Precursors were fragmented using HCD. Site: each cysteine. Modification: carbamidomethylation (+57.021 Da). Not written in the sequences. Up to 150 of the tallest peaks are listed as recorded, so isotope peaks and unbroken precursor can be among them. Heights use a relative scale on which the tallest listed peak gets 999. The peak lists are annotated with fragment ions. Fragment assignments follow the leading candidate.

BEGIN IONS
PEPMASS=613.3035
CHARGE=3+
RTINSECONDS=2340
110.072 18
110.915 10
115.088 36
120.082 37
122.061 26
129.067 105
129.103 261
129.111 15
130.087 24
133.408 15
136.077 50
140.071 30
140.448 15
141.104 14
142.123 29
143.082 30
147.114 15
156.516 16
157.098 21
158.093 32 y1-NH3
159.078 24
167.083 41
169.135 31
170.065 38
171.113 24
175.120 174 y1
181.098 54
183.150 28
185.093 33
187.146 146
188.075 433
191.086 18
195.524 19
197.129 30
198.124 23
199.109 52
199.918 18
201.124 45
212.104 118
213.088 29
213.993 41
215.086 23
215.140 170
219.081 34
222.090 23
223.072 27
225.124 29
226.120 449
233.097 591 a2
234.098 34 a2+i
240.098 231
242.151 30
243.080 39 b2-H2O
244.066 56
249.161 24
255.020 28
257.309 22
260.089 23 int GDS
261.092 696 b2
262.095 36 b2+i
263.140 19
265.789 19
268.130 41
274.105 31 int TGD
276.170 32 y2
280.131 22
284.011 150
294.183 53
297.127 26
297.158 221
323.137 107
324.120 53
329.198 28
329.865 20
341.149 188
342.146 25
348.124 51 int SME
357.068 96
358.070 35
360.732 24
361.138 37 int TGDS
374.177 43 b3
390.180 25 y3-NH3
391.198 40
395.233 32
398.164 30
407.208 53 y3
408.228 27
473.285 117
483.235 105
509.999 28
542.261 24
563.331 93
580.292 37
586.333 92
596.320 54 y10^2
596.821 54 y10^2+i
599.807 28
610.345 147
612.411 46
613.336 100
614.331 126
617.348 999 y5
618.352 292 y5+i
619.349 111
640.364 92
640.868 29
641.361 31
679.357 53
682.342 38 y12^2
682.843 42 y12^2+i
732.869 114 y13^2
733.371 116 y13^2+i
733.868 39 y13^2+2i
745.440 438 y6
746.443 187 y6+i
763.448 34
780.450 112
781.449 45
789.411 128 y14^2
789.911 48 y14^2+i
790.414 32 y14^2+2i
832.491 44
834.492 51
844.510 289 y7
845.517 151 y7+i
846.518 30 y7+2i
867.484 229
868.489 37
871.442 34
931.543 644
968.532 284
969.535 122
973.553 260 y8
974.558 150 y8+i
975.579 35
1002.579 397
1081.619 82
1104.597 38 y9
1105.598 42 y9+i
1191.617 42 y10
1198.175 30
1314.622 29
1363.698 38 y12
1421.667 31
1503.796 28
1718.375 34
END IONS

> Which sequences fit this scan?
MELTGDSMEVKPIMTR (99%)

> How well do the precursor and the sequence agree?
Error +5.6 ppm vs. calculated m/z 613.3001.